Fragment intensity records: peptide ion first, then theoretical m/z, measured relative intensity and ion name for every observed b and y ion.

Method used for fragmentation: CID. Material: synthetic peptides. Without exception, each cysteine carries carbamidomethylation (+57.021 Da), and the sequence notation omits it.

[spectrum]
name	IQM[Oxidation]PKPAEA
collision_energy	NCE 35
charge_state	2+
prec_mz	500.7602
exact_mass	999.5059
mass/charge       RelativeIntensity label
219.10            0.020             y2
242.15            0.630             b2
380.19            0.090             y7++
387.19            0.130             y4
389.19            0.440             b3
391.72            0.010             b7++
444.22            0.210             y8++
456.24            0.740             b8++
486.24            0.010             b4
515.28            0.040             y5
612.34            0.810             y6
614.33            0.060             b5
759.37            1.000             y7
782.42            0.090             b7
911.47            0.050             b8

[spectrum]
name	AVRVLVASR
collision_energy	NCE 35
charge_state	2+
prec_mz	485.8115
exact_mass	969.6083
mass/charge       RelativeIntensity label
171.11            0.100             b2
175.12            0.320             y1
213.64            0.030             b4++
262.15            0.080             y2
270.19            0.010             b5++
273.17            0.010             y5++
319.72            0.010             b6++
327.21            0.350             b3
333.19            0.210             y3
355.24            0.020             b7++
398.76            0.070             b8++
400.76            0.190             y7++
426.28            0.080             b4
432.26            0.400             y4
450.29            0.110             y8++
539.37            0.220             b5
545.34            0.750             y5
638.43            0.520             b6
644.41            1.000             y6
709.47            0.550             b7
796.50            0.460             b8

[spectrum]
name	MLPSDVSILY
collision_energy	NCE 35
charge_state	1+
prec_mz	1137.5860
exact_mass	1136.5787
mass/charge       RelativeIntensity label
544.24            0.110             b5
594.35            0.010             y5
643.31            0.220             b6
709.38            0.040             y6
730.34            0.140             b7
843.43            0.890             b8
893.46            0.760             y8
956.51            1.000             b9
1006.55           0.040             y9

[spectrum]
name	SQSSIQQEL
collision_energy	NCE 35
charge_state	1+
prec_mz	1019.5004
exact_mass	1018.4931
mass/charge       RelativeIntensity label
389.20            0.050             y3
390.16            0.010             b4
503.25            0.080             b5
517.26            0.250             y4
630.35            0.080             y5
631.30            0.170             b6
717.38            0.080             y6
759.36            0.300             b7
804.41            0.240             y7
888.41            1.000             b8

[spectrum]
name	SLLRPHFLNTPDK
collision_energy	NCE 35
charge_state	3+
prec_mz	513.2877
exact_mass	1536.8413
mass/charge       RelativeIntensity label
201.12            0.050             b2
314.21            0.020             b3
344.19            0.020             y6++
352.71            0.110             b6++
359.19            0.040             y3
417.72            0.060             y7++
426.25            0.160             b7++
460.24            0.020             y4
470.31            0.030             b4
482.79            0.100             b8++
486.25            0.020             y8++
534.78            0.100             y9++
539.81            0.050             b9++
567.36            0.010             b5
574.28            0.150             y5
590.34            0.070             b10++
612.83            0.100             y10++
638.86            0.010             b11++
669.37            1.000             y11++
687.37            0.220             y6
696.38            0.230             b12++
704.42            0.180             b6
725.91            0.030             y12++
834.44            0.090             y7
851.49            0.010             b7

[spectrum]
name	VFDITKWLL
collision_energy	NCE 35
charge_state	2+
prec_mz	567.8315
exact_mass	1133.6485
mass/charge       RelativeIntensity label
245.19            0.090             y2
247.14            0.140             b2
330.71            0.010             y5++
362.17            0.190             b3
431.27            0.120             y3
444.76            0.050             y7++
445.74            0.220             b7++
475.26            0.180             b4
502.28            1.000             b8++
518.30            0.050             y8++
559.36            0.280             y4
576.30            0.060             b5
660.41            0.300             y5
704.40            0.090             b6
773.49            0.110             y6
888.52            0.600             y7
890.48            0.320             b7
1003.56           0.550             b8

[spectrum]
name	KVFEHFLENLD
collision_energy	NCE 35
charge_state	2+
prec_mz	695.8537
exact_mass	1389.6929
mass/charge       RelativeIntensity label
228.17            0.030             b2
247.13            0.030             y2
361.17            0.040             y3
375.24            0.020             b3
394.71            0.010             b6++
451.25            0.030             b7++
490.21            0.060             y4
504.28            0.080             b4
508.74            0.030             y8++
515.77            0.110             b8++
572.79            0.420             b9++
582.27            0.070             y9++
603.30            0.070             y5
629.33            1.000             b10++
631.81            0.080             y10++
641.34            0.230             b5
750.37            0.070             y6
788.41            0.210             b6
887.43            0.130             y7
901.49            0.290             b7
1016.47           0.060             y8
1030.54           0.280             b8
1144.58           0.090             b9
1163.54           0.070             y9
1262.61           0.060             y10